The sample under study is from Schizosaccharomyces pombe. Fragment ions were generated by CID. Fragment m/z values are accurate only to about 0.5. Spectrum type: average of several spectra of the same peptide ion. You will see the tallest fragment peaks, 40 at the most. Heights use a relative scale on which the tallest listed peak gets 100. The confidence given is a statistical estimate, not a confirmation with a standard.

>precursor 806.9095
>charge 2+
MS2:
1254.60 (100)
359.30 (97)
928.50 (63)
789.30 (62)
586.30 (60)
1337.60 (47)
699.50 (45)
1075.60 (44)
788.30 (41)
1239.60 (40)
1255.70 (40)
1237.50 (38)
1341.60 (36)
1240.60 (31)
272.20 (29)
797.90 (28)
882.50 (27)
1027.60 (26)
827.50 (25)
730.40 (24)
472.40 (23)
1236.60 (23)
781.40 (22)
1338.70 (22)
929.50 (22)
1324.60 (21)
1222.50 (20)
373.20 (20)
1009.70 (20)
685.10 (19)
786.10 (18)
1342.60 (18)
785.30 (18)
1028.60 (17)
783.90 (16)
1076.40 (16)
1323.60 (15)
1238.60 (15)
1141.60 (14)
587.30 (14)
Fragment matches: 272.20 = y2, 359.30 = y3, 373.20 = b3-H2O, 472.40 = y4, 586.30 = y5, 587.30 = y5 isotope, 685.10 = b5, 699.50 = y6, 797.90 = p-H2O++, 827.50 = y7, 928.50 = y8, 929.50 = y8 isotope, 1027.60 = b8, 1028.60 = b8 isotope, 1075.60 = y9, 1076.40 = y9 isotope, 1141.60 = b9, 1222.50 = y10, 1236.60 = b10-H2O, 1254.60 = b10, 1255.70 = b10 isotope, 1323.60 = b11-H2O, 1324.60 = b11-NH3, 1337.60 = y11, 1338.70 = y11 isotope, 1341.60 = b11, 1342.60 = b11 isotope
Putative IDs:
1. FQDFFTQLNLSPR (very strong, 99%)
Formula: C75H109N19O21; Matched intensity: 71%; Cleavages seen: 10 of 12; Organism: Schizosaccharomyces pombe